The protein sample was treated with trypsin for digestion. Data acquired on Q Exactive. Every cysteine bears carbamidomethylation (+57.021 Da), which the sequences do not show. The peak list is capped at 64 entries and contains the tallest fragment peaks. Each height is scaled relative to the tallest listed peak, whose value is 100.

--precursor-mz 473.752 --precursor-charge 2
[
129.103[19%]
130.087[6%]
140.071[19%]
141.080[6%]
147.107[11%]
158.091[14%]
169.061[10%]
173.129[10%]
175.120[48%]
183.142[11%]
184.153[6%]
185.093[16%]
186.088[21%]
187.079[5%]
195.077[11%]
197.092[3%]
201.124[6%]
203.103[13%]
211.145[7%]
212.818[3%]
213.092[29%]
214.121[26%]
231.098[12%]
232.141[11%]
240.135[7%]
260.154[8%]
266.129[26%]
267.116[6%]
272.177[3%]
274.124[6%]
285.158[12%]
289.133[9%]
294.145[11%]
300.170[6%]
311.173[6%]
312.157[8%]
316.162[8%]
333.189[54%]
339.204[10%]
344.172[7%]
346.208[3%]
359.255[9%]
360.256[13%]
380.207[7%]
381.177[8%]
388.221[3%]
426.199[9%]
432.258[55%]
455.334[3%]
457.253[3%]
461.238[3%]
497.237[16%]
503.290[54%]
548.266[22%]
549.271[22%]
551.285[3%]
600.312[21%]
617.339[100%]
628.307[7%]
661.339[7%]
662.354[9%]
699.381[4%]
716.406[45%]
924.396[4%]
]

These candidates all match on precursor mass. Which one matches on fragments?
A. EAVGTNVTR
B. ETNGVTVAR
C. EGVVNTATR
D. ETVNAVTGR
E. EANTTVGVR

Choose D, ETVNAVTGR. Matches among the b and y ions: 1 for A, 3 for B, 1 for C, 8 for D and 1 for E.

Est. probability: 0.99
What each peak is:
y1 175.120
y2 232.141
y3 333.189
y4 432.258
y5 503.290
y6 617.339
y7 716.406
b2 231.098
y1-17 158.091
y3-17 316.162
y6-17 600.312
y6-18^2+ 300.170
y7-17 699.381
b3-18 312.157
b4-18 426.199
b5-18 497.237
a2 203.103
TV-28 internal 173.129
NA internal 186.088
TV internal 201.124
VN internal 214.121
VNA internal 285.158